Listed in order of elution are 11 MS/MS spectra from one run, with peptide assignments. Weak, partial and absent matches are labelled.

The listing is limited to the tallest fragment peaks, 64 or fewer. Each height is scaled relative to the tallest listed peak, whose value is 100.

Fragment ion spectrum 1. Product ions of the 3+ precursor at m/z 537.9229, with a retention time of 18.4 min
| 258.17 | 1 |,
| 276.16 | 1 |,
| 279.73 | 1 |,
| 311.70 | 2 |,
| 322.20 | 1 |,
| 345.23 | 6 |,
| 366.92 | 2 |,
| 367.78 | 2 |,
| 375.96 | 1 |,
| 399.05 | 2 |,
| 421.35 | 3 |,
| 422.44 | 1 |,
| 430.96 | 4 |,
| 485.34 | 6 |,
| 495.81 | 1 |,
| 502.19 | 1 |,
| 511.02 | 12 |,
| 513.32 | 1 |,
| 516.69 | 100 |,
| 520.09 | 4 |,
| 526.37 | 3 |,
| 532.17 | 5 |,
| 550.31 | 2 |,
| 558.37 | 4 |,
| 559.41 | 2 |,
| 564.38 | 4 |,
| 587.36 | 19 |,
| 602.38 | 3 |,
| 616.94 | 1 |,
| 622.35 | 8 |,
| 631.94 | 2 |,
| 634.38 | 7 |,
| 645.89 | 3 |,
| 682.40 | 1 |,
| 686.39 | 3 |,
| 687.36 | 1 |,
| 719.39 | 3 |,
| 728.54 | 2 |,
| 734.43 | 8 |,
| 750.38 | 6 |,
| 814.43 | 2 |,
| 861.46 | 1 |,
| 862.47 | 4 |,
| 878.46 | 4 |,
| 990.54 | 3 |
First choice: [TMT6plex]-N[Deamidated]GNAFQQHYM[Oxidation]R
Certainty: 98%
Modified residues: a TMT 6/10/11-plex tag on the N-terminus, deamidation on N1 and oxidation on M10
Calculated mass: 1610.7463 Da
Share of listed intensity explained: 34%
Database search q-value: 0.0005
Taxon: Homo sapiens
Order taken from the database: G2-A4
Peak labels:
b1	345.23
y3	485.34
precursor-H2O+++	532.17
b8++	564.38
b4	587.36
y4	622.35
y10++	634.38
b9++	645.89
b10++	719.39
b5	734.43
y5	750.38
b6	862.47
y6	878.46
b7	990.54

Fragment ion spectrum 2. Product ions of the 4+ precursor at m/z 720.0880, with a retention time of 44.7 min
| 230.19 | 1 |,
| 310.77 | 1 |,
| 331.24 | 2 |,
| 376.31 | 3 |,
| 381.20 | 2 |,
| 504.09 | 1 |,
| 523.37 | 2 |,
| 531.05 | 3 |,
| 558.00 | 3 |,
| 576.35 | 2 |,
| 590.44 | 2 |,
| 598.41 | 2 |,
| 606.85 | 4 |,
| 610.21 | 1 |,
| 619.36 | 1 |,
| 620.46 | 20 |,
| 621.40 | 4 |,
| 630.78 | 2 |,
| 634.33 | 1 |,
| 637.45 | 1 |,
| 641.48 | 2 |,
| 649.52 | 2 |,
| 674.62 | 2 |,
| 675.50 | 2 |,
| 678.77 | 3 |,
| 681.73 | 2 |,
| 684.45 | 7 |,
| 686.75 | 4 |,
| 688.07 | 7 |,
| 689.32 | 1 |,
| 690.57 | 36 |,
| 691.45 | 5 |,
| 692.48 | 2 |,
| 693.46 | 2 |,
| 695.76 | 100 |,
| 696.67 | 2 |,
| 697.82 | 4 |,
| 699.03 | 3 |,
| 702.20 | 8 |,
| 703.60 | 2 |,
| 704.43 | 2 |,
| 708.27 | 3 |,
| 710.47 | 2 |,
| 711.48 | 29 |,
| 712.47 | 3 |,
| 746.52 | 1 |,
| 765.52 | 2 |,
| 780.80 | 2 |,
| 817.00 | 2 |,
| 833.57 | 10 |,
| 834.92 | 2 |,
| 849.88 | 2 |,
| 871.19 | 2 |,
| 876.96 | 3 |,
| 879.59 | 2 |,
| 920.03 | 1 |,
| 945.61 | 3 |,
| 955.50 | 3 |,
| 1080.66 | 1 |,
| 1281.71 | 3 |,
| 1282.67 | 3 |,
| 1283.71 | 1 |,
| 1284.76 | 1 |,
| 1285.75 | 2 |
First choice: [TMT6plex]-TPPADPAC[Carbamidomethyl]PEREDSHGSGS[Phospho]PFK[TMT6plex]
Certainty: 80%
Lower-ranked matches: [TMT6plex]-TPPADPAC[Carbamidomethyl]PEREDSHGS[Phospho]GSPFK[TMT6plex], 15%
Localization is not certain.
Taxon: Homo sapiens
Peak labels (top candidate):
y1	376.31
y9-H3PO4++	558.00
y9++	606.85
y3	620.46
y3 isotope	621.40
y17-H3PO4+++ or y16+++	690.57
precursor-H3PO4++++	695.76
b5 or b11++	711.48
b13++ or y6-H3PO4	833.57
y21+++	849.88
b14++	876.96
b15++	945.61

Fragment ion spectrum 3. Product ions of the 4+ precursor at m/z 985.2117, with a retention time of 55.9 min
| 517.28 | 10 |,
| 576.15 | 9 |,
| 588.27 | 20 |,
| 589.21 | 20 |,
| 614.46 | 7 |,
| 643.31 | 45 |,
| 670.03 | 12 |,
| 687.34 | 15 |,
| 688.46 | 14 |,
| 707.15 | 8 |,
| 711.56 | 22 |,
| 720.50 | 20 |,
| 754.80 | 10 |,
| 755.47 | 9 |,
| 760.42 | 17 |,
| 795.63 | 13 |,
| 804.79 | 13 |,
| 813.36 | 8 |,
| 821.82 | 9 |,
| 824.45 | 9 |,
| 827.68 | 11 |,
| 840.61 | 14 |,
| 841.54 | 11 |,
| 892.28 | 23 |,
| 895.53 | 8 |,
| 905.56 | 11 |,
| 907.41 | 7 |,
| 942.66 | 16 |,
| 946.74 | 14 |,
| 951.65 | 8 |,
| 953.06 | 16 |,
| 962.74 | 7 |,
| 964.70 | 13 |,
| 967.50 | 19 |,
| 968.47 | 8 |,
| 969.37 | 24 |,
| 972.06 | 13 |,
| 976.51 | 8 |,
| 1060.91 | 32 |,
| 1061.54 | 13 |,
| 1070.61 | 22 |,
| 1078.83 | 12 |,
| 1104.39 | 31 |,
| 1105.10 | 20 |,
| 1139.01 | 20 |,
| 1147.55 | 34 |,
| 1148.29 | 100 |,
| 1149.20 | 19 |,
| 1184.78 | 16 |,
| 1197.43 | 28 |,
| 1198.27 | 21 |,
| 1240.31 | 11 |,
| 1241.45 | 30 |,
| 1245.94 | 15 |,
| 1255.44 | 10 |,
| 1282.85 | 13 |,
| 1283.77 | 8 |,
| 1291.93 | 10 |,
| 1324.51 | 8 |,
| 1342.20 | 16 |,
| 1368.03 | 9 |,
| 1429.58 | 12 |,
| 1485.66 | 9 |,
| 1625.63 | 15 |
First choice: [TMT6plex]-AC[Carbamidomethyl]TNGSGSM[Oxidation]GSTTSVSSGTATAATHAAADLGSPSLQHSR at M+1
Certainty: 55%
Lower-ranked matches: [TMT6plex]-AC[Carbamidomethyl]TN[Deamidated]GSGSM[Oxidation]GSTTSVSSGTATAATHAAADLGSPSLQHSR, 5%
Peak labels (top candidate):
y7	824.45
y26+++	827.68
y18++	895.53
y9-NH3	951.65
y22++	1060.91
y23++	1104.39
y24++	1147.55
y25++	1197.43
b11	1255.44
a13	1429.58
b30++	1485.66
b15-H2O	1625.63

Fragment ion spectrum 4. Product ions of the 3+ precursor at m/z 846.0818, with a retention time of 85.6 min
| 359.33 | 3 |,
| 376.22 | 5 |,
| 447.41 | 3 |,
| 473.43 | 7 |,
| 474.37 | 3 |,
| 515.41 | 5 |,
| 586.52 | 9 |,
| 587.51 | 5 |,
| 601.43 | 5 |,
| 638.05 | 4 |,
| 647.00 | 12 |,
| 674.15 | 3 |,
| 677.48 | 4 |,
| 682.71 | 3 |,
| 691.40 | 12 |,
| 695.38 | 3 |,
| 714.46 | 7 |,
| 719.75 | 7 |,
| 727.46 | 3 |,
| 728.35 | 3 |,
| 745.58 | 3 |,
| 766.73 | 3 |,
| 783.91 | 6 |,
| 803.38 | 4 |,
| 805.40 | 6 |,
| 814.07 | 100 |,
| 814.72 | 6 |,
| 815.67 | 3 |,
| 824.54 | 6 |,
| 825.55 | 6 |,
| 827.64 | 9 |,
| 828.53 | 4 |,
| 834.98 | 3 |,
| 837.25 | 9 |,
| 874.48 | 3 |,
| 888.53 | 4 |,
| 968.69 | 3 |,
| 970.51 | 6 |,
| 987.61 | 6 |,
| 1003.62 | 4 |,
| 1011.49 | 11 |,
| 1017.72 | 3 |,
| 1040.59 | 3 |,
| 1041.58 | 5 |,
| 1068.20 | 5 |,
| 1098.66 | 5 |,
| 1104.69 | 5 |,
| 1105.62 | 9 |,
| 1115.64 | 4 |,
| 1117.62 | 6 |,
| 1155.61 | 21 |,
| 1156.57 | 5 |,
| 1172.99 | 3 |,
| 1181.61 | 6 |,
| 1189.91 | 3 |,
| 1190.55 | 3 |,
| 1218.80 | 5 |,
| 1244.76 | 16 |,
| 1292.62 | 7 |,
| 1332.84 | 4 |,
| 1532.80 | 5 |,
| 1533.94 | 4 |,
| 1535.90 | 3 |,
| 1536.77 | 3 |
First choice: [TMT6plex]-EIELLC[Carbamidomethyl]QEHGQEND[Dehydrated]DLVQR
Certainty: 40%
Lower-ranked matches: [TMT6plex]-EIELLC[Carbamidomethyl]QEHGQENDD[Dehydrated]LVQR, 35%; [TMT6plex]-EIELLC[Carbamidomethyl]QEHGQE[Dehydrated]NDDLVQR, 10%
Localization is not certain.
Taxon: Homo sapiens
Peak labels (top candidate):
b1	359.33
y4	515.41
b3	601.43
y11++	647.00
b9++	691.40
b4	714.46
y6	727.46
b11++	783.91
b5	827.64
b5 isotope	828.53
y16++	968.69
y8	970.51
b6	987.61
b15++	1011.49
b16++	1068.20
b7	1115.64
b17++	1117.62
y10	1155.61
y10 isotope	1156.57
b18++	1181.61
b8	1244.76
y11	1292.62

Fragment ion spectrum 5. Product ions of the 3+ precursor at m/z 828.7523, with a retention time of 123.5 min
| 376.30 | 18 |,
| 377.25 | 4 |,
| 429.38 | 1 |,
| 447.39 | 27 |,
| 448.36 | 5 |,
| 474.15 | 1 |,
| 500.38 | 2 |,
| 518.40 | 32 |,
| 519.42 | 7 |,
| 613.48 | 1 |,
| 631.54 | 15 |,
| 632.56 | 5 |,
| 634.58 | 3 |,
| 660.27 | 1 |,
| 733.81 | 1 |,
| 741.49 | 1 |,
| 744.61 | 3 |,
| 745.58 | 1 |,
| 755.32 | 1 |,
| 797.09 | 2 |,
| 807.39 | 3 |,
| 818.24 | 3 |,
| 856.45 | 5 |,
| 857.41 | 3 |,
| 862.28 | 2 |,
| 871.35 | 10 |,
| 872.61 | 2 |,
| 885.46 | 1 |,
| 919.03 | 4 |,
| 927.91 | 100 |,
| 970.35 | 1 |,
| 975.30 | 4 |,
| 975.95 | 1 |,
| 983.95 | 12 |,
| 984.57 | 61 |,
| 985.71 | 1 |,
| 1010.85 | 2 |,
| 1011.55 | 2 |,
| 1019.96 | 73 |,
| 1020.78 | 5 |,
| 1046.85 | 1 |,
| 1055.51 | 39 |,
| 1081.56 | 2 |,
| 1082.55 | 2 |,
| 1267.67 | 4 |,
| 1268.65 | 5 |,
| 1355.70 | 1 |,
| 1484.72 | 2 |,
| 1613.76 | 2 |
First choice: [TMT6plex]-D[Dehydrated]DANNDPQWSEEQLIAAK[TMT6plex]
Certainty: 35%
Lower-ranked matches: [TMT6plex]-DD[Dehydrated]ANNDPQWSEEQLIAAK[TMT6plex], 35%; [TMT6plex]-DDANND[Dehydrated]PQWSEEQLIAAK[TMT6plex], 10%
Localization is not certain.
Taxon: Homo sapiens
Peak labels (top candidate):
y1	376.30
y1 isotope	377.25
y2	447.39
y2 isotope	448.36
y3-H2O	500.38
y3	518.40
y3 isotope	519.42
y4	631.54
y4 isotope	632.56
b9++	634.58
y5	744.61
y5 isotope	745.58
b6	856.45
b6 isotope	857.41
b13++	871.35
y6	872.61
b14++	927.91
b15++	983.95
b16++	1019.96
b8	1081.56
b8 isotope	1082.55
b9	1267.67

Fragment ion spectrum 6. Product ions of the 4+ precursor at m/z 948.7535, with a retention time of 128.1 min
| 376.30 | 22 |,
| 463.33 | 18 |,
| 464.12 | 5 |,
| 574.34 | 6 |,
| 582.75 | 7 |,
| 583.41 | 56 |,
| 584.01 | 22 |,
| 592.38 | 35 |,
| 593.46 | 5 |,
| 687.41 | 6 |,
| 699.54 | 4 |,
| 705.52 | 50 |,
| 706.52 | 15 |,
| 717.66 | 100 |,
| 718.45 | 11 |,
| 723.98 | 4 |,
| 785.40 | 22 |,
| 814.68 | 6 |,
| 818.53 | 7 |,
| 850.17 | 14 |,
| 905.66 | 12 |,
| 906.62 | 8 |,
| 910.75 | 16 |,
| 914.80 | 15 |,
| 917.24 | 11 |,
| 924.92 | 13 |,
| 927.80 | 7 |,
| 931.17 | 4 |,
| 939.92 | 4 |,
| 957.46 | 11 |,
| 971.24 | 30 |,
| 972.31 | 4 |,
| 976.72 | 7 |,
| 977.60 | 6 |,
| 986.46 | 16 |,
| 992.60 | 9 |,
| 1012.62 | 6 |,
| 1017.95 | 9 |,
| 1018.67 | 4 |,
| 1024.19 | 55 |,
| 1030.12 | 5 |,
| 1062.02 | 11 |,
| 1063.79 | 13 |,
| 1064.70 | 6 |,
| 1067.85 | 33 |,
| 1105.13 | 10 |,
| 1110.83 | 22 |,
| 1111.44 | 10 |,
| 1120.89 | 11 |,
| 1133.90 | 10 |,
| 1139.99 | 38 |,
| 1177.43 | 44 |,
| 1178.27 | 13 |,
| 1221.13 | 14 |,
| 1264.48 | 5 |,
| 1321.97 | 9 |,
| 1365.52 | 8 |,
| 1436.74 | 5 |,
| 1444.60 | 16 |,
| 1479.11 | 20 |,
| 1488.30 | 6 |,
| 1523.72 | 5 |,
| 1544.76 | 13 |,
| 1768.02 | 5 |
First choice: [TMT6plex]-TGQEYK[TMT6plex]PGN[Deamidated]PPAEIGQNISSNSSASILESK[TMT6plex]
Certainty: 40%
Lower-ranked matches: [TMT6plex]-TGQEYK[TMT6plex]PGNPPAEIGQN[Deamidated]ISSNSSASILESK[TMT6plex], 25%; [TMT6plex]-TGQEYK[TMT6plex]PGNPPAEIGQ[Deamidated]NISSNSSASILESK[TMT6plex], 10%; [TMT6plex]-TGQ[Deamidated]EYK[TMT6plex]PGNPPAEIGQNISSNSSASILESK[TMT6plex], 5%
Localization is not certain.
Taxon: Homo sapiens
Peak labels (top candidate):
y1	376.30
y2	463.33
y3-H2O	574.34
b6++	583.41
y3	592.38
y3 isotope	593.46
y4-H2O	687.41
y4	705.52
y4 isotope	706.52
b9++	717.66
y5	818.53
y6	905.66
y6 isotope	906.62
b13++	914.80
y16-H2O++	917.24
y7	976.72
y8	1063.79
y8 isotope	1064.70
b17++	1120.89
b18++	1177.43
b19++	1221.13
b21++	1321.97
b22++	1365.52
b24++	1444.60
b25-H2O++ or b25-NH3++	1479.11
b26++	1544.76

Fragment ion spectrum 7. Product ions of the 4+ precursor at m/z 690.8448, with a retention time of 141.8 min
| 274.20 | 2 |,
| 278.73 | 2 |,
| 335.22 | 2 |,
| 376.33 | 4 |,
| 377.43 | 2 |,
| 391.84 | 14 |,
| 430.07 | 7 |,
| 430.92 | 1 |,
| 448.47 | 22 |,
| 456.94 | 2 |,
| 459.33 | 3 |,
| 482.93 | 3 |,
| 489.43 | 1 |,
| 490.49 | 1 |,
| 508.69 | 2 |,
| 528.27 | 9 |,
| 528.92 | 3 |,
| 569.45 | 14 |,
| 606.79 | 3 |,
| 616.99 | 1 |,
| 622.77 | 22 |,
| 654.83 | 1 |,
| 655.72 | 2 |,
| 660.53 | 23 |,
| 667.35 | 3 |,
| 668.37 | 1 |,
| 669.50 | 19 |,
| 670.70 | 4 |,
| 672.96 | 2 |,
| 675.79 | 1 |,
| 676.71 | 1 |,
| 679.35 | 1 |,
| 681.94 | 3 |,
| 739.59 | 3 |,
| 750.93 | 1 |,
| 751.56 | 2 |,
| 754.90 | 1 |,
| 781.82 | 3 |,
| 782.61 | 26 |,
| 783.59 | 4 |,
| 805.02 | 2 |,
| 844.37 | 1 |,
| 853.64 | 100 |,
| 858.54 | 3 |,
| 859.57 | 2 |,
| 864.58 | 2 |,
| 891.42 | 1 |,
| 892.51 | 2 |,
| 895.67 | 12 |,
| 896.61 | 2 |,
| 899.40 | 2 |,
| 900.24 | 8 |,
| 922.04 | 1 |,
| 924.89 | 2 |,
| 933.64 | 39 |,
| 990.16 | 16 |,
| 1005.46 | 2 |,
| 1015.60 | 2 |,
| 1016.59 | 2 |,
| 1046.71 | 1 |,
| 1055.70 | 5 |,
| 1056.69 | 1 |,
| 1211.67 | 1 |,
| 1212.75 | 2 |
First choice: [TMT6plex]-SAAPLIIC[Carbamidomethyl]PMSGIDGFSGHVGNHGH
Certainty: 90%
Modified residues: a TMT 6/10/11-plex tag on the N-terminus and carbamidomethylation on C8
Calculated mass: 2759.3475 Da
Share of listed intensity explained: 77%
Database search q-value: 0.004
Taxon: Homo sapiens
Specificity: one end was not made by the enzyme
Order taken from the database: S1-A3, P4-L5, S11-G12, I13-H25
Peak labels:
b6++	391.84
b7++	448.47
b3	459.33
y17+++	569.45
y18+++	622.77
y19+++	660.53
y13++	667.35
b5	669.50
b5 isotope	670.70
y15++	739.59
b6	782.61
b6 isotope	783.59
y16++	805.02
y17++	853.64
b7	895.67
b7 isotope	896.61
y18++	933.64
y19++	990.16
b8	1055.70
b8 isotope	1056.69

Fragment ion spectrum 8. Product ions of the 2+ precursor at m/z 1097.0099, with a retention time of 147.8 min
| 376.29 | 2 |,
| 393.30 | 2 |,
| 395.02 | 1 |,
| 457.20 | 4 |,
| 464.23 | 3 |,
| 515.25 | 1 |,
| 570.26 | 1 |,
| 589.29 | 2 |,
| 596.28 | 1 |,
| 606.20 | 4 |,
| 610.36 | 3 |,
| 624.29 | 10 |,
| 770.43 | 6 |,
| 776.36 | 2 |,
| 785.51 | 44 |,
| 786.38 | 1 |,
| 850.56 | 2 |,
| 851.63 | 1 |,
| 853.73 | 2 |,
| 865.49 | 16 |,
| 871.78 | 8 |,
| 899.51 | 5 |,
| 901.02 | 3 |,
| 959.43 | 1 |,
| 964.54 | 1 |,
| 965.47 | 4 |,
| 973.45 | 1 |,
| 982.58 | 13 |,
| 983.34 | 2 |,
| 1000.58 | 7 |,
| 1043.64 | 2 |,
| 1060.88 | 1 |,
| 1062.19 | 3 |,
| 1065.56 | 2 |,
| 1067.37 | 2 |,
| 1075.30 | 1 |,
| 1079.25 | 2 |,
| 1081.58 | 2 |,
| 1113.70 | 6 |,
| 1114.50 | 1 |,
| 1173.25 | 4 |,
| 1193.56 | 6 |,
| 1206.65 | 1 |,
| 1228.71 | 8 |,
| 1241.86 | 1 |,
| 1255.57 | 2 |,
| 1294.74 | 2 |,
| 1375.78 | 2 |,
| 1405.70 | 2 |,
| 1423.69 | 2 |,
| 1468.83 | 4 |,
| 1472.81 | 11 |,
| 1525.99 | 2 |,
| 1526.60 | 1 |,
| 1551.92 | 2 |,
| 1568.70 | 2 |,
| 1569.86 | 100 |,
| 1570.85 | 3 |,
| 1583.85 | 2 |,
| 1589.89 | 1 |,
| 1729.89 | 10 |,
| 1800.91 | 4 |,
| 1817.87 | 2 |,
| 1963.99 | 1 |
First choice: TQYAC[Carbamidomethyl]PPFDLTEC[Carbamidomethyl]SFK[TMT6plex]
Certainty: 99%
Modified residues: carbamidomethylation on C5, carbamidomethylation on C13 and a TMT 6/10/11-plex tag on K16
Calculated mass: 2192.0121 Da
Share of listed intensity explained: 79%
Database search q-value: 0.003
Taxon: Homo sapiens
Order taken from the database: T1-Y3, P7-F8, S14-F15
Peak labels:
b4	464.23
b5-H2O	606.20
y3	610.36
b5	624.29
y4	770.43
y11++	785.51
y12++	865.49
y5	899.51
y13++	901.02
b8	965.47
y6-H2O or y14++	982.58
y6	1000.58
y7	1113.70
y7 isotope	1114.50
b10	1193.56
y8	1228.71
b11	1294.74
b12-H2O	1405.70
b12	1423.69
y10	1472.81
y11-H2O	1551.92
y11	1569.86
y11 isotope	1570.85
y12	1729.89
y13	1800.91
b15	1817.87

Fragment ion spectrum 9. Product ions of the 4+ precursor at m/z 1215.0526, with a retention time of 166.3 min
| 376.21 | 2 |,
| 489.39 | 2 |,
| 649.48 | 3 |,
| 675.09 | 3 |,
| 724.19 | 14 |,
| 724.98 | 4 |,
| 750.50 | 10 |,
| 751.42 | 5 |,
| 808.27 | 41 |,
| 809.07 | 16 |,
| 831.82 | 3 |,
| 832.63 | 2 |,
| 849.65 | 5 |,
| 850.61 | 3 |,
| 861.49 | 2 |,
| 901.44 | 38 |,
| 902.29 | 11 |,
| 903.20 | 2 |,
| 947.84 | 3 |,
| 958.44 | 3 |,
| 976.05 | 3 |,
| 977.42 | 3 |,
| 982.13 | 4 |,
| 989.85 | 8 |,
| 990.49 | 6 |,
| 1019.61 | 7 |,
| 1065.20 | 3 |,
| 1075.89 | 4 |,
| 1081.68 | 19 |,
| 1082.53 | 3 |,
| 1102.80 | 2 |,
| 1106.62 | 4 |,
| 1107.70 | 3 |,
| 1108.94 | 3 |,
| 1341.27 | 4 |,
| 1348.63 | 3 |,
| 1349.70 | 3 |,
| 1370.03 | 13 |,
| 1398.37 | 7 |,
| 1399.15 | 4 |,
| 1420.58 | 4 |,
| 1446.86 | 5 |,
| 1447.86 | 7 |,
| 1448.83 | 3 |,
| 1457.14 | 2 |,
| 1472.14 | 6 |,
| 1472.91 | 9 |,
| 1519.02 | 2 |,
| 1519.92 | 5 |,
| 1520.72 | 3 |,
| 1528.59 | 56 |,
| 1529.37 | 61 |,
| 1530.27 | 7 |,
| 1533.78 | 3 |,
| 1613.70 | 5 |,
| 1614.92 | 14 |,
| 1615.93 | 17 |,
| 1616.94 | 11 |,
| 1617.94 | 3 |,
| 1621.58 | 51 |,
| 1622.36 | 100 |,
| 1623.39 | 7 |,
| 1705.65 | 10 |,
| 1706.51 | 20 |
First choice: [TMT6plex]-EEEEDDENEANEGEEDDDK[TMT6plex]DFLWPAPNEEQVTC[Carbamidomethyl]LK[TMT6plex] at M+2
Certainty: 40%
Lower-ranked matches: [TMT6plex]-EEEEDDEN[Deamidated]EANEGEEDDDK[TMT6plex]DFLWPAPNEEQVTC[Carbamidomethyl]LK[TMT6plex] at M+1, 30%; [TMT6plex]-EEEEDDENEAN[Deamidated]EGEEDDDK[TMT6plex]DFLWPAPNEEQVTC[Carbamidomethyl]LK[TMT6plex] at M+1, 25%
Either deamidation, or the instrument picked a heavier isotope.
Taxon: Homo sapiens
Peak labels (top candidate):
y1	376.21
y3	649.48
y10++	724.19
y4	750.50
y4 isotope	751.42
y12++	808.27
y5	849.65
y5 isotope	850.61
b5	861.49
y13++	901.44
b6-H2O	958.44
y6	977.42
b15++	989.85
y7	1106.62
y7 isotope	1107.70
b9	1348.63
y9	1349.70
y10	1446.86
b22++	1528.59
b11	1533.78
y12	1614.92
y12 isotope	1615.93
b23++	1621.58
b25++	1705.65

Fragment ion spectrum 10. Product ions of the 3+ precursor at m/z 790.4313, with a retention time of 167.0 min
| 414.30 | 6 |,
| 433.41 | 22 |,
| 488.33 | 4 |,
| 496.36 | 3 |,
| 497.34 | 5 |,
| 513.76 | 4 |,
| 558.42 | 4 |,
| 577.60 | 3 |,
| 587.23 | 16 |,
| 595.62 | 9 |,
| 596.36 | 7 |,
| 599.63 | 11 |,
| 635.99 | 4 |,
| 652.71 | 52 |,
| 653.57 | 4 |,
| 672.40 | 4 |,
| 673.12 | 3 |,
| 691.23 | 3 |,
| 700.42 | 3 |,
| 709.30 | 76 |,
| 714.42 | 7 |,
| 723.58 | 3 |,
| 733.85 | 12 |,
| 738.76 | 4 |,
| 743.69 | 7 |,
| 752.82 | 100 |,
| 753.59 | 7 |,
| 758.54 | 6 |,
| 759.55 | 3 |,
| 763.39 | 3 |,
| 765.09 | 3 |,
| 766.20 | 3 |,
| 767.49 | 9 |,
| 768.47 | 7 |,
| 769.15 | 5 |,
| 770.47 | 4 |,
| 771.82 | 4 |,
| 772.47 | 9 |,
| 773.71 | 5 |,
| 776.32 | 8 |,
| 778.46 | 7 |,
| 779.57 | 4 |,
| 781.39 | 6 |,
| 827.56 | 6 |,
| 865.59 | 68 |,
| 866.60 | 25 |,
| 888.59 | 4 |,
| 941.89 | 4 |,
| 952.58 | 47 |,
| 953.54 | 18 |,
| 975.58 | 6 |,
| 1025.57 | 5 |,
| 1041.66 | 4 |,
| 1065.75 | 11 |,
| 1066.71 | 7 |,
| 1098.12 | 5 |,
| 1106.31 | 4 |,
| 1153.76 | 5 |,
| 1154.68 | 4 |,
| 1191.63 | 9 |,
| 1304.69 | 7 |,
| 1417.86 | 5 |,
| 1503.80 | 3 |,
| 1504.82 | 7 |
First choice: [TMT6plex]-ALEESESSQ[Deamidated]LISPPLAQAIR
Certainty: 95%
Modified residues: a TMT 6/10/11-plex tag on the N-terminus and deamidation on Q9
Calculated mass: 2368.2689 Da
Share of listed intensity explained: 68%
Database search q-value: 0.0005
Taxon: Homo sapiens
Order taken from the database: A1-L2, S5-E6, S8-Q9, P13-L15, A16-A18
Peak labels:
b2	414.30
y8++	433.41
y5	558.42
b10++	652.71
b4	672.40
b11-H2O++	700.42
b11++	709.30
b12++	752.82
y8	865.59
y8 isotope	866.60
b6	888.59
y9	952.58
y9 isotope	953.54
b7	975.58
b18++	1041.66
y10	1065.75
y10 isotope	1066.71
b19++	1098.12
b9	1191.63
b10	1304.69
b11	1417.86
b12	1504.82

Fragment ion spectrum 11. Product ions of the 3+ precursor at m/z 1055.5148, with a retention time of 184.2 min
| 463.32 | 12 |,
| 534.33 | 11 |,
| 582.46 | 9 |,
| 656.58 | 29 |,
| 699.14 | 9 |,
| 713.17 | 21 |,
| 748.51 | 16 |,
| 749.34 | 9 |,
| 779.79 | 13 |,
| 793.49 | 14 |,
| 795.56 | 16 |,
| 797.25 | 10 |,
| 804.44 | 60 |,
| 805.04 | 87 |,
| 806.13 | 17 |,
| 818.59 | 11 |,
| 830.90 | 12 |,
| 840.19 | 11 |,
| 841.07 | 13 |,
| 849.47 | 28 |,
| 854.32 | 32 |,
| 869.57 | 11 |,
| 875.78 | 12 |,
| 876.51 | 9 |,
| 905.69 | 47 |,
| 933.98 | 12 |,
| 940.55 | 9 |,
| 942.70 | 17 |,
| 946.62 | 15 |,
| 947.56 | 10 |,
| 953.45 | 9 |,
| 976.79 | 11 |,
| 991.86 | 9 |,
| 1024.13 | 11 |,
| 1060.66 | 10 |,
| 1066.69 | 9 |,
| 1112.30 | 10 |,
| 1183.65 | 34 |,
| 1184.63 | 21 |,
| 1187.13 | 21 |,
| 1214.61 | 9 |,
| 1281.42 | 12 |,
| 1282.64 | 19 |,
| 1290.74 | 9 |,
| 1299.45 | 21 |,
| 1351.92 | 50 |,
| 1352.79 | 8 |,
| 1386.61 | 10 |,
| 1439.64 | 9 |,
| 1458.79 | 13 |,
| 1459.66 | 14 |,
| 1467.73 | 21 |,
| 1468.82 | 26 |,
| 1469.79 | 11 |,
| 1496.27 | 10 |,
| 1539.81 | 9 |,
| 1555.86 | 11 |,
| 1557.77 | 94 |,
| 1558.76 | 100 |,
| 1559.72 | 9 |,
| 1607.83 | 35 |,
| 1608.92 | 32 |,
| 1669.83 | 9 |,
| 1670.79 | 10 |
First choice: [TMT6plex]-GDSDTLGALHDLAN[Deamidated]SPASFLSQSVSSSDR
Certainty: 70%
Lower-ranked matches: [TMT6plex]-GDSDTLGALHDLANSPASFLSQ[Deamidated]SVSSSDR, 10%
Localization is not certain.
Peak labels (top candidate):
b11++	656.58
b12++	713.17
b13++	748.51
b6	818.59
b15++	849.47
b8	946.62
b8 isotope	947.56
b22++	1214.61
y25++	1281.42
y12-NH3	1282.64
y12 or b24-NH3++	1299.45
y28++	1439.64
y14	1467.73
y16	1669.83
y16 isotope	1670.79

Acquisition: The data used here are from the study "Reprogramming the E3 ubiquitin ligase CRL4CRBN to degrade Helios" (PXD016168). Species sampled: Homo sapiens. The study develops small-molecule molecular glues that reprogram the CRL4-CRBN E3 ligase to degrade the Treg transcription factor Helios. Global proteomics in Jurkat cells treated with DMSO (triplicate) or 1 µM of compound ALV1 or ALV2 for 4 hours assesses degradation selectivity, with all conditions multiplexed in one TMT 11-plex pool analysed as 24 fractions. Sample conditions: run type: fraction series; strain: Jurkat; material: cells; health: T-cell acute lymphoblastic leukemia cell line; time: 4 hours; tmt channels: vehicle (DMSO) x3, ALV1 1 µM, ALV2 1 µM; fraction: 16. The digesting enzyme was trypsin. Acquired on Orbitrap Fusion Lumos with CID. Fragment tolerance: 0.5 m/z.